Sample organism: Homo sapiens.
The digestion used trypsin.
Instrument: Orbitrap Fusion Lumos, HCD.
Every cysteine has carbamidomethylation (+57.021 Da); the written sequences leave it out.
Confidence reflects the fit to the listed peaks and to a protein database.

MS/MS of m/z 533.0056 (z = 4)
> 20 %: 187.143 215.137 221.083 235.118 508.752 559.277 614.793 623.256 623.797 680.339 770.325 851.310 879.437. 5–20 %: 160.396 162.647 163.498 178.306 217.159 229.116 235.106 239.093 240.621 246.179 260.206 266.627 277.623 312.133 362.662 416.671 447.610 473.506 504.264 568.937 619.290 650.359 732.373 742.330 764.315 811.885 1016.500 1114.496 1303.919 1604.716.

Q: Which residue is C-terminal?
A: Lysine, written K.

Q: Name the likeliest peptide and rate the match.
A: {"PHLCDFLETHFLDEEVK": "high"}

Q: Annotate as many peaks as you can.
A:
- internal LD, 229.116
- b2, 235.118
- y2, 246.179
- b5^2, 312.133
- y4, 504.264
- y8^2, 508.752
- y9^2, 559.277
- y10-H2O^2, 614.793
- y5, 619.290
- b5, 623.256
- y10^2, 623.797
- y11^2, 680.339
- y6, 732.373
- a6, 742.330
- b6, 770.325
- y7, 879.437
- y8, 1016.500